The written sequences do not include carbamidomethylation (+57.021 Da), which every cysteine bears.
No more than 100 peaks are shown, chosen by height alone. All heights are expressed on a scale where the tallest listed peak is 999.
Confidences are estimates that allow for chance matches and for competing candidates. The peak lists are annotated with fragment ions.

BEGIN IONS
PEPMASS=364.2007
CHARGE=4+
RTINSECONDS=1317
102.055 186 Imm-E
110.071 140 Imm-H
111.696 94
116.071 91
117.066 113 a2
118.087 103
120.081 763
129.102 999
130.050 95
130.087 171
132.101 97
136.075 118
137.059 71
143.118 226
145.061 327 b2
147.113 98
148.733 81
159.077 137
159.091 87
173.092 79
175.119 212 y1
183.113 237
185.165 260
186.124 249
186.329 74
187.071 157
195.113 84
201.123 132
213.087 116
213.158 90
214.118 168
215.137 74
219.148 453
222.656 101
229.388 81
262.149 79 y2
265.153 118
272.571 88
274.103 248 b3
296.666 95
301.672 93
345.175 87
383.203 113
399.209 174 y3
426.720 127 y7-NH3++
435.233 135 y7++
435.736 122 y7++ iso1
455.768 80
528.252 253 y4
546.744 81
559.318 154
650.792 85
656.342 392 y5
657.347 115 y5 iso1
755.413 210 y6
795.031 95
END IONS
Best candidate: SGEVLVNVKEHSR [0.99]
Mods: none | Precursor error: +3.6 ppm | Explained intensity: 30% | Bonds covered: 9 of 12 | Source protein: Eukaryotic translation initiation factor 3 subunit I (Eif3i, Q9QZD9) | Position in protein: 177-189 | Precursor neutral mass: 1452.774 Da | Stretches of unproven order: S1-G2, V4-V6

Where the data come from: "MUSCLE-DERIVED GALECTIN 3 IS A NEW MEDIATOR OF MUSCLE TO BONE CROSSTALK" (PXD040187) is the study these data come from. The sample was taken from Mus musculus. Peptides were produced with trypsin as the protease. Measured on Q Exactive.